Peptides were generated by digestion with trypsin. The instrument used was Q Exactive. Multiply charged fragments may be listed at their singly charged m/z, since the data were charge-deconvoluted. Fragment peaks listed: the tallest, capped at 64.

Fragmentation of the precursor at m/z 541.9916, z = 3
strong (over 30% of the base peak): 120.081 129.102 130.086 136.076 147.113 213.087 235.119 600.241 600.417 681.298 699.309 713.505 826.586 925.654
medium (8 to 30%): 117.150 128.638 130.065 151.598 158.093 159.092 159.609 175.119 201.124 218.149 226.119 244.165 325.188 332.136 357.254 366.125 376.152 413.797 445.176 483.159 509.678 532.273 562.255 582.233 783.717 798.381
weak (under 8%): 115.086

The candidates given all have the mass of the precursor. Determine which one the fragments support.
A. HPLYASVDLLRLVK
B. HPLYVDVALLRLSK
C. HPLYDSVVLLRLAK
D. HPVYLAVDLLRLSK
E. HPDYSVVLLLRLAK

E, peptide HPDYSVVLLLRLAK. Matched b and y ions by option: 2 for A, 2 for B, 6 for C, 2 for D and 12 for E.

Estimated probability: 0.99
What each peak is: 129.102 y1-H2O | 130.086 y1-NH3 | 136.076 immonium Y | 147.113 y1 | 201.124 y2-NH3 | 213.087 int. PD | 218.149 y2 | 235.119 b2 | 332.136 b3-H2O | 357.254 y6++ | 376.152 int. PDY | 413.797 y7++ | 582.233 b5-H2O | 600.241 b5 | 600.417 y5 | 681.298 b6-H2O | 699.309 b6 | 713.505 y6 | 798.381 b7 | 826.586 y7 | 925.654 y8